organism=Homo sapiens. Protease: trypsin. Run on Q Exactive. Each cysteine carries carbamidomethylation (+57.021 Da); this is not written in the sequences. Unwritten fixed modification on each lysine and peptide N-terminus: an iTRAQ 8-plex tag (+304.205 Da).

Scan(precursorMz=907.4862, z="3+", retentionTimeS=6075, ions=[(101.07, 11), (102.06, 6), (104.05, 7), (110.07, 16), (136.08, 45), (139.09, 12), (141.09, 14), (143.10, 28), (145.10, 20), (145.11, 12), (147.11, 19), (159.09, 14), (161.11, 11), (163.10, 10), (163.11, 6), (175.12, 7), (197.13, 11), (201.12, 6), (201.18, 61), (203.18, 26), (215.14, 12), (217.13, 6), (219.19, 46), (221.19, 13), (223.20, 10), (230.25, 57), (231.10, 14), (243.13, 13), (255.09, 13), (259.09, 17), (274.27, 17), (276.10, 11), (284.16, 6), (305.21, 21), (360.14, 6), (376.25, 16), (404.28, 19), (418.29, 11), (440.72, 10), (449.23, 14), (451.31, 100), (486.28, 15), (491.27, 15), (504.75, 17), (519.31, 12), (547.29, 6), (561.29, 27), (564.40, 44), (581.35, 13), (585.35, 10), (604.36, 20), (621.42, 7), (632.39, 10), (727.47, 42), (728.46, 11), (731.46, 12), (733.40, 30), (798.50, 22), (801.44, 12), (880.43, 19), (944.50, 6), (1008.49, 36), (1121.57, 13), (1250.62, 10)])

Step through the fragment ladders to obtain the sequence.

Taking the precursor at m/z 907.4862 with its charge of 3+, we get a neutral mass of 2719.437 Da.

y ladder, read from the C-terminal end, beginning with water plus a proton (19.018):
y1 451.31: +432.29 = K(+304.21)
y2 564.40: +113.09 = L/I
y3 727.47: +163.07 = Y
y4 798.50: +71.03 = A
Step from the final y ion to the whole peptide (MH+): 1921.94 = residues not identified by this step

Take a proton (1.007) as the start and read the b series from the N-terminus:
b1 376.25: +375.24 = A with the terminal +304.21
b2 491.27: +115.02 = D
b3 604.36: +113.09 = L/I
b4 733.40: +129.04 = E
b5 880.43: +147.03 = M(+15.99)
b6 1008.49: +128.06 = Q
b7 1121.57: +113.08 = L/I
b8 1250.62: +129.05 = E

The complement of y 798.50 lies 672.33 from b 1250.62: residues not identified by this step

Sequence with mass gaps: ADLEM[+15.9949]QLE(672.33 Da)AYLK. Leu and Ile weigh the same, so both are written L.

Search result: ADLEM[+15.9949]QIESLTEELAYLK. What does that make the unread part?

- SLTEEL: calculated 672.333, observed 672.33
Whole peptide: calculated 2719.445 Da, measured 2719.437.

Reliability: 99%
Annotation:
- y1+, 451.31
- Y immonium, 136.08
- y2+, 564.40
- y3+, 727.47
- b6+, 1008.49
- b4+, 733.40
- y4+, 798.50
- cleaved tag, 305.21
- b3+, 604.36
- b5+, 880.43
- b1+, 376.25
- b2+, 491.27
- b7+, 1121.57
- Q immonium, 101.07
- b8+, 1250.62
- M immonium, 104.05
- int TEE, 360.14
- b6-CH4SO+, 944.50
- E immonium, 102.06